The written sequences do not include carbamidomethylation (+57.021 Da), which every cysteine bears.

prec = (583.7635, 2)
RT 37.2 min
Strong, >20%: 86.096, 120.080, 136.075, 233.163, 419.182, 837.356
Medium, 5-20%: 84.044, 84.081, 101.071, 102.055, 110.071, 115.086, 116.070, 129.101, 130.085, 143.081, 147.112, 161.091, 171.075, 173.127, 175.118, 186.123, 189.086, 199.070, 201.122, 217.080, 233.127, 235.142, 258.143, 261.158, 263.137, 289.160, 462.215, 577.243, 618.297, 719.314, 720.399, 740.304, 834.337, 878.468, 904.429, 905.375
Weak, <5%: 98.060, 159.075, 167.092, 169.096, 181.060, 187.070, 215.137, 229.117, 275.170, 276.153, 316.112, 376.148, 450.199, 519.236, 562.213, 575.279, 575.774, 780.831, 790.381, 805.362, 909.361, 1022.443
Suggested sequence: ESLPYDGEEK (confident, 99%)
Modifications: none
Precursor error: -1.2 ppm
Share of listed intensity explained: 53%
Bond coverage: 8 of 9
Species: Sparus aurata
Fragment annotation:
86.096	immonium L/I
837.356	y7
419.182	y7²⁺
136.075	immonium Y
129.101	y1-H2O
84.081	immonium K-NH3
199.070	b2-H2O
147.112	y1
740.304	y6
217.080	b2
84.044	immonium E-H2O
189.086	a2
577.243	y5
102.055	a1
462.215	y4
130.085	y1-NH3
258.143	y2-H2O
201.122	internal-SL
173.127	internal-SL-CO
519.236	y9²⁺
276.153	y2
562.213	internal-PYDGE
376.148	internal-PYD
316.112	internal-GEE
187.070	internal-GE
159.075	internal-GE-CO

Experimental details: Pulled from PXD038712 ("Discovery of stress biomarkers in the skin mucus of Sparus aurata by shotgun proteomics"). Species sampled: Sparus aurata. Recorded for this sample: material: skin mucus; treatment: repeated net-handling. Enzyme used for proteolysis: trypsin. Instrument for these spectra: Q Exactive.